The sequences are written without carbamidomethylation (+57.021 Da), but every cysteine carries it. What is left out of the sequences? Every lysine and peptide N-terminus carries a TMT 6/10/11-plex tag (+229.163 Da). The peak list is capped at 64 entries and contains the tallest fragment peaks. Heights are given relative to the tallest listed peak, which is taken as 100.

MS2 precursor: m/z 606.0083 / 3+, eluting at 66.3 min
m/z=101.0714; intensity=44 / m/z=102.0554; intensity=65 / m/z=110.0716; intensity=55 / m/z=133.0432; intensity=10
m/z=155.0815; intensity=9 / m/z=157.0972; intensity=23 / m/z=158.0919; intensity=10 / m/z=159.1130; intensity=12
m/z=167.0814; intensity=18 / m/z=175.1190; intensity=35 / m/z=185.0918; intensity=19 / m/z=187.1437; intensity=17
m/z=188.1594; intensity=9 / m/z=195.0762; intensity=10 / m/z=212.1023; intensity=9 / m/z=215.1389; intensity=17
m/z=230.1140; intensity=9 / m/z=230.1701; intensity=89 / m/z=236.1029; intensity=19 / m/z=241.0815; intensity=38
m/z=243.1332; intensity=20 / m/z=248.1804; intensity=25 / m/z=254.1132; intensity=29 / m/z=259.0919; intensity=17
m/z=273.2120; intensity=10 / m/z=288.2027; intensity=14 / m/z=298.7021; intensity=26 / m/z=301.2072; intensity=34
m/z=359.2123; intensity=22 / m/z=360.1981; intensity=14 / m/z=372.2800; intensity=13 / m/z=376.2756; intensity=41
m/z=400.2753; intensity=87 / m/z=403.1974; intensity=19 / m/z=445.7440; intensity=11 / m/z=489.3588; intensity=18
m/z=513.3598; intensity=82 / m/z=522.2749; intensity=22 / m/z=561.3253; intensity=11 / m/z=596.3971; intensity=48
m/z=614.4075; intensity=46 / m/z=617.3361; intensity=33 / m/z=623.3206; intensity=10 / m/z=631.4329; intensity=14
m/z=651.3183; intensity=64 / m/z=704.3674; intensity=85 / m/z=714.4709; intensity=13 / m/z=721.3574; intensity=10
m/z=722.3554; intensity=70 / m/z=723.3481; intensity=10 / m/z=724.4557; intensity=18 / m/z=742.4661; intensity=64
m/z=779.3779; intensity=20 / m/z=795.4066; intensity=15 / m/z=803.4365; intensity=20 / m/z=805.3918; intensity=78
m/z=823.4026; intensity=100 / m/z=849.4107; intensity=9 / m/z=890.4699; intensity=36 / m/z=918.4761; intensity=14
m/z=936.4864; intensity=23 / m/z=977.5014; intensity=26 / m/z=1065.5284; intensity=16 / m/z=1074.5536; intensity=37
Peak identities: 101.0714 -> immonium Q, 158.0919 -> y1-NH3, 175.1190 -> y1, 230.1701 -> tag ion, 273.2120 -> a1, 301.2072 -> b1, 360.1981 -> y3, 372.2800 -> a2, 400.2753 -> b2, 513.3598 -> b3, 596.3971 -> b4-H2O, 614.4075 -> b4, 617.3361 -> y6, 704.3674 -> y7, 714.4709 -> a5, 724.4557 -> b5-H2O, 742.4661 -> b5, 803.4365 -> y8, 890.4699 -> y9, 977.5014 -> y10, 1074.5536 -> y11
Best hit: AVLTQPSSVSGSLGQR [confident]
Modifications: only the fixed ones
Precursor mass error: -1.2 ppm
Explained intensity: 44%
Backbone bonds with an ion: 12 of 15
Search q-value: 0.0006
Order taken from the database: G11-L13, G14-Q15

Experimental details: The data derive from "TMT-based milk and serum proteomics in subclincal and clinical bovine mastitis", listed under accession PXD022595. Sample organism: Bos taurus. The digest was prepared with trypsin. Instrument of acquisition: Q Exactive.